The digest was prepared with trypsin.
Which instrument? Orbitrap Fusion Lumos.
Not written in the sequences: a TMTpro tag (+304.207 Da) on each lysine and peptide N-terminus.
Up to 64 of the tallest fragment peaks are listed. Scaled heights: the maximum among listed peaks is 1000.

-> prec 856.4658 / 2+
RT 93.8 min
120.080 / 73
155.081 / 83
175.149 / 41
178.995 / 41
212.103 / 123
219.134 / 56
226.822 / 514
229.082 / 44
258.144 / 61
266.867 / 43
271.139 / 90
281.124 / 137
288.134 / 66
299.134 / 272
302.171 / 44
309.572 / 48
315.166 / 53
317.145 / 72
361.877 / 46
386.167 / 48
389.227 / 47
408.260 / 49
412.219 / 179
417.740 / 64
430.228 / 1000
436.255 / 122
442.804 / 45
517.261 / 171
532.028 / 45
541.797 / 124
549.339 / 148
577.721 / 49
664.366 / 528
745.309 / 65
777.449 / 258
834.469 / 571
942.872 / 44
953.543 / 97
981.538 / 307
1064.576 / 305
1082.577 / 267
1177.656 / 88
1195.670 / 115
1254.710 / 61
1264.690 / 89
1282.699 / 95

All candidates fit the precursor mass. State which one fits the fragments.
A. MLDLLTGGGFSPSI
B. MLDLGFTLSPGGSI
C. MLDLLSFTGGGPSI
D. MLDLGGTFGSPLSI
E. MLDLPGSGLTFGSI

B fits best.

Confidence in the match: confident, 99%
Annotated peaks:
Imm-F 120.08
internal PG 155.08
internal PGG 212.10
y2 219.13
y3-H2O 258.14
internal SPGG 299.13
internal TLS 302.17
y4-H2O 315.17
a1 408.26
y5-H2O 412.22
y5 430.23
b1 436.26
y6 517.26
b2 549.34
b3 664.37
b4 777.45
b5 834.47
a6 953.54
b6 981.54
b7-H2O 1064.58
b7 1082.58
b8-H2O 1177.66
b8 1195.67
a9 1254.71
b9-H2O 1264.69
b9 1282.70